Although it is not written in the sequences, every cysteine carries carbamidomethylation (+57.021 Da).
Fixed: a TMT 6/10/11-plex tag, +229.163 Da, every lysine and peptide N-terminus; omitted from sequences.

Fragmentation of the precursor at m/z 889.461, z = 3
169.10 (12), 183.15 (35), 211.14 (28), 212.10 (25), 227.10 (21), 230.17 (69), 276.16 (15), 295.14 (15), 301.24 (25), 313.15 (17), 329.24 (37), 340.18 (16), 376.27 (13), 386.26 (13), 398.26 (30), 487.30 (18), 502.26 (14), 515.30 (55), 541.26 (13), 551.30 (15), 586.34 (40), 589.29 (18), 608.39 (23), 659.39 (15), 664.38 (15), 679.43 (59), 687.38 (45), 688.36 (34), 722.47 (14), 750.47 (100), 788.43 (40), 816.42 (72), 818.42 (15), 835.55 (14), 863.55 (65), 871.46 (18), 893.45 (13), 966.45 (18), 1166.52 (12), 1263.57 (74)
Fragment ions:
y2: 276.16
y4: 502.26
y5: 589.29
y6: 688.36
y8: 966.45
y10: 1166.52
y11: 1263.57
b2: 398.26
b4: 608.39
b5: 679.43
b6: 750.47
b7: 863.55
a6: 722.47
a7: 835.55
int PNT-H2O: 295.14
int PNT: 313.15
int PNTLD: 541.26
tag ion: 230.17
Leading candidate: PAPLAALPNTLDPAEYDVSPETR 99%
Mods: only the fixed ones; Bonds covered: 12 of 22

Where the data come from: The proteins had been digested by trypsin. Precursors were fragmented using HCD.